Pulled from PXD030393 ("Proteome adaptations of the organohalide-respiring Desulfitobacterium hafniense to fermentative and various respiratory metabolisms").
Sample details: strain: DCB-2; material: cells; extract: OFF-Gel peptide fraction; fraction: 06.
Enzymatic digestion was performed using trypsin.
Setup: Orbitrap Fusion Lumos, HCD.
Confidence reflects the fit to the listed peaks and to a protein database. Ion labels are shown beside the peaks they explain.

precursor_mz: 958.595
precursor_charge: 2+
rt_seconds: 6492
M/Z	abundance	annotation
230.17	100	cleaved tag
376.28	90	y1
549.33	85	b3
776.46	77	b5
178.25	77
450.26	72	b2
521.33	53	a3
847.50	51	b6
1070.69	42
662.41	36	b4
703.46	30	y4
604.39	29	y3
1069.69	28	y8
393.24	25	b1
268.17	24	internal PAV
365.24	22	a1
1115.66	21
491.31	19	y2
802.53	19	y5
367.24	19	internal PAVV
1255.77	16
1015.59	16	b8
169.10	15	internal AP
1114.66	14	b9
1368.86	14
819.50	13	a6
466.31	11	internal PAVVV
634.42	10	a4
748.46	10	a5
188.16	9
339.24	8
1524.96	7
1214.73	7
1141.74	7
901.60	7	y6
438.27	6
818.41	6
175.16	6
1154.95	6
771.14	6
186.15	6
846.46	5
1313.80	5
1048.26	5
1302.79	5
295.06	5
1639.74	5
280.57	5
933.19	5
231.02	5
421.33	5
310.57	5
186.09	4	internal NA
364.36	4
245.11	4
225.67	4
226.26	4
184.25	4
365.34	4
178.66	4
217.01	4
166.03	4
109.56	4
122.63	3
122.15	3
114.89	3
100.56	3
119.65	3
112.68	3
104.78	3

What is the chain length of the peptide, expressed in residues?
14 residues in total.

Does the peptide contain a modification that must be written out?
Yes. On the peptide: a TMT 6/10/11-plex tag on the N-terminus and a TMT 6/10/11-plex tag on K14.

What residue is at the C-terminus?
Lysine, symbol K.

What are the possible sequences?
(+229.16)-YGVINAPAVVVLDK(+229.16)
Reliability: 99%